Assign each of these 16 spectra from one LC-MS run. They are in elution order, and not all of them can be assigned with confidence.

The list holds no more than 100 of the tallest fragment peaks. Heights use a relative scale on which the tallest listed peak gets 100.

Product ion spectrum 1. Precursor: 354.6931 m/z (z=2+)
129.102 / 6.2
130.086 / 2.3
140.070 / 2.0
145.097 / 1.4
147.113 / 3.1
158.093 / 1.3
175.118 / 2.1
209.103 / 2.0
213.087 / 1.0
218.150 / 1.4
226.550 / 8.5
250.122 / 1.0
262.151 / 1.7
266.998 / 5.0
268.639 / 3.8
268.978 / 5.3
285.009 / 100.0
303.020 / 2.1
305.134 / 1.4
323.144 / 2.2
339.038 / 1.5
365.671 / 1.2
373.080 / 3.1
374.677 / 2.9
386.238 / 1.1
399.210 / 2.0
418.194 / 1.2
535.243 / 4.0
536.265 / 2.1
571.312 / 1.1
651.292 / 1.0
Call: HANPAAK - probable
Calculated mass: 707.3715 Da
Matched intensity: 12%
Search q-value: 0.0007
Measured neutral mass: 707.372 Da
Annotation: {"y1-18": 129.102, "y1-17": 130.086, "y1": 147.113, "b2": 209.103, "y2": 218.150, "b3-18": 305.134, "b3": 323.144, "y4": 386.238, "y6": 571.312}

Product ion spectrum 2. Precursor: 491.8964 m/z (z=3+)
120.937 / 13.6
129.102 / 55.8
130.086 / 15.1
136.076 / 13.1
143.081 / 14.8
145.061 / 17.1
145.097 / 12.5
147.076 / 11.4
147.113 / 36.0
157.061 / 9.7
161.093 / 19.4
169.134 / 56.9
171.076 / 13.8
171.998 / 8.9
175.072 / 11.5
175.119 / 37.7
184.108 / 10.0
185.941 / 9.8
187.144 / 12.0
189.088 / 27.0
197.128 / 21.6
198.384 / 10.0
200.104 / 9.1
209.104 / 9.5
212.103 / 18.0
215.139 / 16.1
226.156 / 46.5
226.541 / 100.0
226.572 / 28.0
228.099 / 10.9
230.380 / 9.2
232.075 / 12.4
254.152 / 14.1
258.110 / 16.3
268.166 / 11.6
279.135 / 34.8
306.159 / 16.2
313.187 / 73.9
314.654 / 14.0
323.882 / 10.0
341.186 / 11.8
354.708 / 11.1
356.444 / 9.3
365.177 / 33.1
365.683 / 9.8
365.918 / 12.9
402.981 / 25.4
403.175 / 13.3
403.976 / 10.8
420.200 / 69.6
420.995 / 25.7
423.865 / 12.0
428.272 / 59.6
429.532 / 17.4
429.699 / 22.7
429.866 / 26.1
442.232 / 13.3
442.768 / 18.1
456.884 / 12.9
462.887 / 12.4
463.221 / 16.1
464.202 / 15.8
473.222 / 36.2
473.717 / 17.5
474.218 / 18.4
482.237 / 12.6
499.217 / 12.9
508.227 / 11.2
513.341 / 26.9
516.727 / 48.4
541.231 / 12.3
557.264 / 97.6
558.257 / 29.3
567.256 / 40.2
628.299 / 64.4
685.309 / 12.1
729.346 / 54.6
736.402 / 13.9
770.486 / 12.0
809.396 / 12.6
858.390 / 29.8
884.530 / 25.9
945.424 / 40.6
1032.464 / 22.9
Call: AQLEDGHQEAGYR - favoured
Measured neutral mass: 1472.667 Da
Annotation: {"immonium Y": 136.076, "y1": 175.119, "b2": 200.104, "b3": 313.187, "b4": 442.232, "y9^2": 516.727, "b5": 557.264, "y9": 1032.464}

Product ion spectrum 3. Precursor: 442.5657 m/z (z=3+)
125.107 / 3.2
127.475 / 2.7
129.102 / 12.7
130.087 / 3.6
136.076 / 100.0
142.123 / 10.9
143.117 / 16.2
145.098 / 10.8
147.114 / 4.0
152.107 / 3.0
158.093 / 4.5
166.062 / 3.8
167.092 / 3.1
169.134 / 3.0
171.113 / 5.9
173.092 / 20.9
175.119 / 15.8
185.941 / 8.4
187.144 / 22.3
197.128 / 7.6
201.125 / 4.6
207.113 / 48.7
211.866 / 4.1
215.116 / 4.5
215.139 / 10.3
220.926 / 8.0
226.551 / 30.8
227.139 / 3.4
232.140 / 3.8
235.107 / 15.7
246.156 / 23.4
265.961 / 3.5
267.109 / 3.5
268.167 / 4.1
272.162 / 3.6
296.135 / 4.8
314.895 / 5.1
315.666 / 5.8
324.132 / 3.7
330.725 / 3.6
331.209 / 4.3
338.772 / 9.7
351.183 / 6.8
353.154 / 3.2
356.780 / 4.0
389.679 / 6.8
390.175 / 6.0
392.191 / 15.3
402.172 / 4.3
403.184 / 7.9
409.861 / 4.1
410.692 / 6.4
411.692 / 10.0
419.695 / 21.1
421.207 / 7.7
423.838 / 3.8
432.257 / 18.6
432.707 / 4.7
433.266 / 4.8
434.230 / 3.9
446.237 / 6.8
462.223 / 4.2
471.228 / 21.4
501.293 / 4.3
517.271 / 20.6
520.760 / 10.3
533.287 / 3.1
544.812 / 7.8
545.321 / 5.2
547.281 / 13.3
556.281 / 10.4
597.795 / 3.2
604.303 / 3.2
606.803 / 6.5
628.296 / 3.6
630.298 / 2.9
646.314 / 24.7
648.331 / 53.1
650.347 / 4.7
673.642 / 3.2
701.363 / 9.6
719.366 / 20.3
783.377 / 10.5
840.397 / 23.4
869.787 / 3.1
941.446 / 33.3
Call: ITAVTGHEAAEAR - secure
Calculated mass: 1324.6735 Da
Matched intensity: 33%
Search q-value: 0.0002
Measured neutral mass: 1324.675 Da
Annotation: {"y1-17": 158.093, "y1": 175.119, "a2": 187.144, "b2-18": 197.128, "b2": 215.139, "y2": 246.156, "b3-18": 268.167, "TAV internal": 272.162, "TGH internal": 296.135, "GHE internal": 324.132, "y7^2": 392.191, "y8-18^2": 411.692, "y4": 446.237, "y9-18^2": 462.223, "y9^2": 471.228, "y5": 517.271, "y10^2": 520.760, "y11^2": 556.281, "y12-18^2": 597.795, "y12^2": 606.803, "y6": 646.314, "y7": 783.377, "y8": 840.397, "y9": 941.446}

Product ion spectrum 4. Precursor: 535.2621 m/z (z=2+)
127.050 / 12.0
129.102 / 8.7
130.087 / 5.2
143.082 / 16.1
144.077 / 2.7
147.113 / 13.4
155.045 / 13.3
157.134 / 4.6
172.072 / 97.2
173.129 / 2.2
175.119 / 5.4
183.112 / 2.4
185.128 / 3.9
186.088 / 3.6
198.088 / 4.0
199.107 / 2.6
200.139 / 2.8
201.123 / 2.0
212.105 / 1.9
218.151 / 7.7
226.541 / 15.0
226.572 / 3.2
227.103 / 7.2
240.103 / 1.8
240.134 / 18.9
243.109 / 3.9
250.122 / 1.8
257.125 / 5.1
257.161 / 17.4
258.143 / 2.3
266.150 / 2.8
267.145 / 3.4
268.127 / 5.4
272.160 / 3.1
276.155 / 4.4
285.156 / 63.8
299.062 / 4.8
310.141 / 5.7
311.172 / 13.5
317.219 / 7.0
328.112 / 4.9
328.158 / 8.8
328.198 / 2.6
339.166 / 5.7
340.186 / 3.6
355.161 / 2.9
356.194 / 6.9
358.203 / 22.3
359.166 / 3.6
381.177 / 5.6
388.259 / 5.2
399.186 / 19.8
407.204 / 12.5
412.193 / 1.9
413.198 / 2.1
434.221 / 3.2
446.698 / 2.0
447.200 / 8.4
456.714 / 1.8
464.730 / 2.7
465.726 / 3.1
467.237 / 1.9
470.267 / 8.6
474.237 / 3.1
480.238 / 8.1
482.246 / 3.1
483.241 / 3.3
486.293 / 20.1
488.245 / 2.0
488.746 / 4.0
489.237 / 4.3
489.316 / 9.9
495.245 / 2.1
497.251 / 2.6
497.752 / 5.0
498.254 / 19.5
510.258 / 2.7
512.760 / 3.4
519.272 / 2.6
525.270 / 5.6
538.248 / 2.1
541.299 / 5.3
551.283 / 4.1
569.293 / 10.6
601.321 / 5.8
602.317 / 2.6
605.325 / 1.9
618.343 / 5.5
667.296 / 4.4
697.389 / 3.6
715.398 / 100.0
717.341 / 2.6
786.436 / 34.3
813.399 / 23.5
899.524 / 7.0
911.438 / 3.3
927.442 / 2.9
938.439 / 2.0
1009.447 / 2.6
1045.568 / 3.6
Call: AANPDDPLEK - probable
Calculated mass: 1068.5088 Da
Matched intensity: 14%
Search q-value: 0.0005
Measured neutral mass: 1068.510 Da
Annotation: {"y1-18": 129.102, "y1-17": 130.087, "b2": 143.082, "y1": 147.113, "b3": 257.125, "y2-18": 258.143, "y2": 276.155, "y7^2": 407.204, "y4": 486.293, "y5": 601.321, "y7": 813.399, "y8": 927.442}
Likely co-fragmented peptide: GNLAPETAVAK, 2+, precursor 535.80. Ions: b2 172.072, y2 218.151, b3 285.156, y3 317.219, b4 356.194, y4 388.259, y6 618.343, y7 715.398, y8 786.436, y9 899.524

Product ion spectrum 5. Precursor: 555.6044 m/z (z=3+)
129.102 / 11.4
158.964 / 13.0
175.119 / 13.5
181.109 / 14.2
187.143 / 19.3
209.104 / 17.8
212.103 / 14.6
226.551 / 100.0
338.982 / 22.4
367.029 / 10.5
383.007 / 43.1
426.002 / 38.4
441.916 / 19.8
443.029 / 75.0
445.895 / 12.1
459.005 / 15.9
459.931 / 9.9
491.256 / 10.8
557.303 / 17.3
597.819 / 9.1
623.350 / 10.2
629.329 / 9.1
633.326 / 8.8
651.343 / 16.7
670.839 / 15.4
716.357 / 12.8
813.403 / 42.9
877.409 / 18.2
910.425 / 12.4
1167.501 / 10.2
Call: HALESLHPNIAC[+57.0215]M[+15.9949]R - probable
Calculated mass: 1663.7923 Da
Matched intensity: 24%
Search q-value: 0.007
Measured neutral mass: 1663.791 Da
Annotation: {"y1": 175.119, "a2": 181.109, "b2": 209.104, "b9-18^2": 491.256, "a6": 623.350, "b6-18": 633.326, "b6": 651.343, "y7-64": 813.403, "y7": 877.409}

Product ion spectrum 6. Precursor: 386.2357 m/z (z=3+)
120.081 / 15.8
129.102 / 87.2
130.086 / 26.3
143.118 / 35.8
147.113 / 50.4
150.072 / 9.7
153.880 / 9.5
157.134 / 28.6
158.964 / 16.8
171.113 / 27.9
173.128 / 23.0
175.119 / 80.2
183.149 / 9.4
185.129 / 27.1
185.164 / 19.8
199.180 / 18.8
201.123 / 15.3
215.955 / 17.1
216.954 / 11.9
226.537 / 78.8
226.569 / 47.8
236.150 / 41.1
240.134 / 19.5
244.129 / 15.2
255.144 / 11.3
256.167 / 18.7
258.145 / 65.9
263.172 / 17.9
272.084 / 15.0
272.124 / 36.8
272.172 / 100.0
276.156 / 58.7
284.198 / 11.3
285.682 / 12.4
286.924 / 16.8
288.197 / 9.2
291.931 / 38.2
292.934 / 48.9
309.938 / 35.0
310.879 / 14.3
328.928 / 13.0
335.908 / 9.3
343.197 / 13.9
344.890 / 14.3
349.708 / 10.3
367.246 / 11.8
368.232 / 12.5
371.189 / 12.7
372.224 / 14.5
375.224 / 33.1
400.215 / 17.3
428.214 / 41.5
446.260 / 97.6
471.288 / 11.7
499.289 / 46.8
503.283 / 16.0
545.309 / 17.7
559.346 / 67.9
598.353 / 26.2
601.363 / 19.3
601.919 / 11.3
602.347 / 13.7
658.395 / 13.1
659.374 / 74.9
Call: VKDGVVLAVEK - secure
Calculated mass: 1155.6863 Da
Matched intensity: 41%
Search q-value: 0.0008
Measured neutral mass: 1155.685 Da
Annotation: {"y1-18": 129.102, "y1-17": 130.086, "y1": 147.113, "GVV internal": 256.167, "y2-18": 258.145, "DGV internal": 272.124, "y8^3": 272.172, "y2": 276.156, "VLA internal": 284.198, "b3": 343.197, "a4": 372.224, "y3": 375.224, "b4": 400.215, "y4": 446.260, "b5": 499.289, "y5": 559.346, "b6": 598.353}

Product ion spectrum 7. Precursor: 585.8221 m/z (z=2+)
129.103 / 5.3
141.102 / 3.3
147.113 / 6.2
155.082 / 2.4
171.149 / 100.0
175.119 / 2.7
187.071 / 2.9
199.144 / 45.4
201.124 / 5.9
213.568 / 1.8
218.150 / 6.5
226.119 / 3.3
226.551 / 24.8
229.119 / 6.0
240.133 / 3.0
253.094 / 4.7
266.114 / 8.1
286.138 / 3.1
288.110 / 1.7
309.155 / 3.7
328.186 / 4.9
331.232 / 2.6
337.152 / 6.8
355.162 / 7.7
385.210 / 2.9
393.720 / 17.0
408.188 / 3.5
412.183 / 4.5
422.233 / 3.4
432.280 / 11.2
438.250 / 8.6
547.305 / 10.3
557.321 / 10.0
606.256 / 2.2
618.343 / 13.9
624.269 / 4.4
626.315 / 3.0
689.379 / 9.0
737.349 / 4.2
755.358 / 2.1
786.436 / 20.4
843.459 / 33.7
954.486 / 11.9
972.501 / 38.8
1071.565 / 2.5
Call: VVEGPAADTLAK - secure
Calculated mass: 1169.6292 Da
Matched intensity: 79%
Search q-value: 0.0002
Measured neutral mass: 1169.630 Da
Annotation: {"y1-18": 129.103, "y1": 147.113, "GP internal": 155.082, "a2": 171.149, "EG internal": 187.071, "b2": 199.144, "y2-17": 201.124, "y2": 218.150, "GPA internal": 226.119, "VE internal": 229.119, "PAA internal": 240.133, "VEG internal": 286.138, "b3": 328.186, "y3": 331.232, "EGPA internal": 355.162, "b4": 385.210, "y8^2": 393.720, "y9^2": 422.233, "y4": 432.280, "y5": 547.305, "y6": 618.343, "y7": 689.379, "y8": 786.436, "y9": 843.459, "y10-18": 954.486, "y10": 972.501, "y11": 1071.565}

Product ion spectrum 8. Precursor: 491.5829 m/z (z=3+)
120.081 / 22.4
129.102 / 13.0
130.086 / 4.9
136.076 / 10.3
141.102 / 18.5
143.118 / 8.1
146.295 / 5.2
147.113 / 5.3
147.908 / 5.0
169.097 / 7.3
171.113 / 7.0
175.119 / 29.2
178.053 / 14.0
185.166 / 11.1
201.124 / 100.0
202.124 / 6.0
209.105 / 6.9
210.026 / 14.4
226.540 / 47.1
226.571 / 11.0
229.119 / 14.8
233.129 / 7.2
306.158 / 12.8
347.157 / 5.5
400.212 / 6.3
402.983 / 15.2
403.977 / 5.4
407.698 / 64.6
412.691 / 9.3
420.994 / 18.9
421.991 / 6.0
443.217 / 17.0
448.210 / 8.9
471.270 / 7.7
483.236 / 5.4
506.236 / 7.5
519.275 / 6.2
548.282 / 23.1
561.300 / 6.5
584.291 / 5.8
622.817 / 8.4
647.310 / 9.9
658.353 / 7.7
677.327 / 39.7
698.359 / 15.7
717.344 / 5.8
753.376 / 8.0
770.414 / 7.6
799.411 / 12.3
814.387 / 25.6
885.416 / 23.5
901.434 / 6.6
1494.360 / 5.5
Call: DISSATVTHAVSER - probable
Calculated mass: 1471.7267 Da
Matched intensity: 26%
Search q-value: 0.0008
Measured neutral mass: 1471.727 Da
Annotation: {"y1": 175.119, "a2": 201.124, "b2": 229.119, "SSAT internal": 347.157, "y7^2": 400.212, "b10-18^2": 483.236, "y5": 561.300, "y12^2": 622.817, "y6": 698.359, "y7": 799.411}

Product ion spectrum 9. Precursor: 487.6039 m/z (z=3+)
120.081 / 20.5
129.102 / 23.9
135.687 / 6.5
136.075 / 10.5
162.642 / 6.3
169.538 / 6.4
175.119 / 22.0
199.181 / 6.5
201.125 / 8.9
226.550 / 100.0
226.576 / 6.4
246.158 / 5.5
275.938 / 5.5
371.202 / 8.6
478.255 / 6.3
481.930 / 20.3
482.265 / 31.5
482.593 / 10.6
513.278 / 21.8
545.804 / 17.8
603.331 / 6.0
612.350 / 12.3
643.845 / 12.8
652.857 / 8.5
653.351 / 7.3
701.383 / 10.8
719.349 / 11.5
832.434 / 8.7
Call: RVDAAVLERFER - probable
Calculated mass: 1459.7896 Da
Matched intensity: 46%
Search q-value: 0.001
Measured neutral mass: 1459.790 Da
Annotation: {"b2-17^2": 120.081, "y1": 175.119, "b3": 371.202, "parent-17^3": 481.930, "parent-17^3 13C": 482.265, "b5": 513.278, "y9^2": 545.804, "b6": 612.350, "b11^2": 643.845, "y11^2": 652.857, "y5-17": 719.349, "y6-17": 832.434}

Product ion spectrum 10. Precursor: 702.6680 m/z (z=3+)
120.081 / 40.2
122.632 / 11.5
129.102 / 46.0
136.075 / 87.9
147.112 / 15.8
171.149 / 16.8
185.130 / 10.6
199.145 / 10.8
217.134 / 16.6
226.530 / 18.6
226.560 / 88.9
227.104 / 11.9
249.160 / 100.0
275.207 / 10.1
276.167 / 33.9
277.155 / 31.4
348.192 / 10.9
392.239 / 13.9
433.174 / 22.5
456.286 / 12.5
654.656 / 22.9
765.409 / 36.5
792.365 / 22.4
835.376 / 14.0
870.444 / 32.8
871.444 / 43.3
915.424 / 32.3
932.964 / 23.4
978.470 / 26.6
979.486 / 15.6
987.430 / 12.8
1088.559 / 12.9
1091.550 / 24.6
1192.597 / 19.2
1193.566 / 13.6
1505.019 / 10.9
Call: YIAAGGEDHTISVWNTDTR - probable
Calculated mass: 2104.9814 Da
Matched intensity: 42%
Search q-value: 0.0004
Measured neutral mass: 2104.982 Da
Annotation: {"immonium Y": 136.075, "IA internal": 185.130, "a2": 249.160, "y2": 276.167, "b2": 277.155, "b3": 348.192, "y6": 792.365, "y15-18^2": 835.376, "y17^2": 915.424, "y8": 978.470, "y9": 1091.550, "y10": 1192.597}

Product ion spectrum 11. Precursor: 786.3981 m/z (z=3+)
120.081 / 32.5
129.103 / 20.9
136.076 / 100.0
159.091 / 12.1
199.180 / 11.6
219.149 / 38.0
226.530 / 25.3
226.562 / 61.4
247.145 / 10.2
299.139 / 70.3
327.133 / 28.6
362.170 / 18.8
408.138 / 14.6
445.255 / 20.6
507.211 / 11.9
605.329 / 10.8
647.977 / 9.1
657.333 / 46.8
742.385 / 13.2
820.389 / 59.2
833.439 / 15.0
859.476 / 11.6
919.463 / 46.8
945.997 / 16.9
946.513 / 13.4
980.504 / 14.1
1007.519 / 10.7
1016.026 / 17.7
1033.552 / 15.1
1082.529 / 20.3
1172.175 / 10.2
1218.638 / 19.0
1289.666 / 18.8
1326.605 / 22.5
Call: YYAGWADKIAGQSLEVDNKTK - probable
Calculated mass: 2356.1699 Da
Matched intensity: 42%
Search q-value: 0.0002
Measured neutral mass: 2356.172 Da
Annotation: {"y1-18": 129.103, "immonium Y": 136.076, "immonium W": 159.091, "a2": 299.139, "b2": 327.133, "y5": 605.329, "y7": 833.439, "y8": 946.513, "y18^2": 980.504, "y19-17^2": 1007.519, "y19^2": 1016.026, "y9": 1033.552, "y11": 1218.638, "y12": 1289.666}
Likely co-fragmented peptide: FVDEYVYPDAQAR, 2+, precursor 786.87. Ions: b2 247.145, b3 362.170, y6 657.333, y7 820.389, y8 919.463, y9 1082.529

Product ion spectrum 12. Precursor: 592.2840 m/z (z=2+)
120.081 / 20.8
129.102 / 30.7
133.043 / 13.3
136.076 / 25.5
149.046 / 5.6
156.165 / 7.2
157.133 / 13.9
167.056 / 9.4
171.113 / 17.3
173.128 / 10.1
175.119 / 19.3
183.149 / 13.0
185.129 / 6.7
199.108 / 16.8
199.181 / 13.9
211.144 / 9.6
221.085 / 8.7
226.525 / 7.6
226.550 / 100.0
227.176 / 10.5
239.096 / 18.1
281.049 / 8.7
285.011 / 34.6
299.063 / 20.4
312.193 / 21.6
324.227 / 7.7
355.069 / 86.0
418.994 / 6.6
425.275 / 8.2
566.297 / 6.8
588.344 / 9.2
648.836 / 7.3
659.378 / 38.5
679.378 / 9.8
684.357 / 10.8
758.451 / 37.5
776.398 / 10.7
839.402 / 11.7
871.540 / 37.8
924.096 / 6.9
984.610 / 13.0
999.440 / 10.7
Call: ALC[+57.0215]C[+57.0215]LLYDR - probable
Calculated mass: 1182.5526 Da
Matched intensity: 15%
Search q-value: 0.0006
Measured neutral mass: 1182.553 Da
Annotation: {"immonium C(cam)": 133.043, "immonium Y": 136.076, "a2": 157.133, "y1": 175.119, "b2": 185.129, "y4": 566.297, "y5": 679.378, "y6": 839.402, "y7": 999.440}
Likely co-fragmented peptide: TPILVATAVAAR, 2+, precursor 591.86. Ions: b2 199.108, b3 312.193, b4 425.275, y6 588.344, y8 758.451, y9 871.540

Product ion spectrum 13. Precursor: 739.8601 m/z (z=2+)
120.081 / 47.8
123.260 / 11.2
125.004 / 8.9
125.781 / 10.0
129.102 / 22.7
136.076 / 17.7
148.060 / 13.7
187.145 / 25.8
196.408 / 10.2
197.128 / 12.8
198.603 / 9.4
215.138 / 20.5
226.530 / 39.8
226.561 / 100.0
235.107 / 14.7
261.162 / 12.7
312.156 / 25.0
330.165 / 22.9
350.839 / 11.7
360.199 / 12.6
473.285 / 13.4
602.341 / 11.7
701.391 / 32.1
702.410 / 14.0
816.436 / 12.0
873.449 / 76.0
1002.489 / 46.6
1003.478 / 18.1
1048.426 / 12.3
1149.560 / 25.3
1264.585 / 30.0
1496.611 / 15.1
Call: LTDFEGDVELGQR - secure
Calculated mass: 1477.7049 Da
Matched intensity: 53%
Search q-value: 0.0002
Measured neutral mass: 1477.706 Da
Annotation: {"immonium F": 120.081, "a2": 187.145, "b2-18": 197.128, "b2": 215.138, "b3-18": 312.156, "b3": 330.165, "y3": 360.199, "y4": 473.285, "y6": 701.391, "y7": 816.436, "y8": 873.449, "y9": 1002.489, "y10": 1149.560, "y11": 1264.585}

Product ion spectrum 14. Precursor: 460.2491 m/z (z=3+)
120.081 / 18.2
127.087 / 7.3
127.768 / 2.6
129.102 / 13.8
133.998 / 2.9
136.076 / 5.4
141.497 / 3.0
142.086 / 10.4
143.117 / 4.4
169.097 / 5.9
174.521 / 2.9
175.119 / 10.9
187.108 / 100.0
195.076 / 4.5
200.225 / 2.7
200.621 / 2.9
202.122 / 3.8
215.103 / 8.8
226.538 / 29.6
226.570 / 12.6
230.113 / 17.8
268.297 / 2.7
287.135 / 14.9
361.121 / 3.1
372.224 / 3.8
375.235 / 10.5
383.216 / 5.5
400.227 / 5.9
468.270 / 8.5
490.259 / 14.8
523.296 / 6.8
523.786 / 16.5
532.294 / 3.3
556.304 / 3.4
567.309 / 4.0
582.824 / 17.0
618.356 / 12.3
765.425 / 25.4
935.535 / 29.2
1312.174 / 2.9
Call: DVTQGIFKDISR - secure
Calculated mass: 1377.7252 Da
Matched intensity: 70%
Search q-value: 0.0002
Measured neutral mass: 1377.725 Da
Annotation: {"immonium F": 120.081, "y1": 175.119, "a2": 187.108, "b2": 215.103, "TQ internal": 230.113, "TQG internal": 287.135, "y3": 375.235, "y6^2": 383.216, "y8^2": 468.270, "y4": 490.259, "y9-18^2": 523.296, "y9-17^2": 523.786, "y9^2": 532.294, "y10^2": 582.824, "y5": 618.356, "y6": 765.425, "y8": 935.535}

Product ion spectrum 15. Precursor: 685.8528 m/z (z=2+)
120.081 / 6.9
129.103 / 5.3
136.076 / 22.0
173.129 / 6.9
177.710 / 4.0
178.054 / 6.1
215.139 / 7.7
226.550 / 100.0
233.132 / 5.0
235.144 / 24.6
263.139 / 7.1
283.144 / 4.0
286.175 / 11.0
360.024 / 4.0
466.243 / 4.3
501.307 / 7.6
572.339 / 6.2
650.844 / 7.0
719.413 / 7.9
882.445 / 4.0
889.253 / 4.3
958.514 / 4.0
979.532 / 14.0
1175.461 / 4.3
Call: YVEPYFAPLGSK - probable
Calculated mass: 1369.6918 Da
Matched intensity: 37%
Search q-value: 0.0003
Measured neutral mass: 1369.691 Da
Annotation: {"immonium F": 120.081, "y1-18": 129.103, "immonium Y": 136.076, "a2": 235.144, "b2": 263.139, "y5": 501.307, "y6": 572.339, "y7": 719.413, "y9": 979.532}

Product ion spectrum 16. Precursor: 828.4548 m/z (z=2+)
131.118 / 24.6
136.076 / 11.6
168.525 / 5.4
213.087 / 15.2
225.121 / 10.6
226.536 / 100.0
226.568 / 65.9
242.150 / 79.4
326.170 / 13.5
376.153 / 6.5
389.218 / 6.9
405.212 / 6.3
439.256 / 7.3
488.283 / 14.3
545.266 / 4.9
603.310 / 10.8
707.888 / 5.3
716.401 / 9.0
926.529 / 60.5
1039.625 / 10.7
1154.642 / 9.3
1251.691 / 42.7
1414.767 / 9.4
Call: LQYPDLPLIDVGGQK - secure
Calculated mass: 1654.8930 Da
Matched intensity: 62%
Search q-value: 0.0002
Measured neutral mass: 1654.895 Da
Annotation: {"immonium Y": 136.076, "PD internal": 213.087, "b2-17": 225.121, "b2": 242.150, "PDL internal": 326.170, "YPD internal": 376.153, "y4": 389.218, "b3": 405.212, "DLPL internal": 439.256, "y5": 488.283, "y6": 603.310, "y13^2": 707.888, "y7": 716.401, "y9": 926.529, "y10": 1039.625, "y11": 1154.642, "y12": 1251.691, "y13": 1414.767}

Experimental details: Sample species: Fomitopsis pinicola. The enzyme used for digestion was trypsin. Instrument | Orbitrap Exploris 480.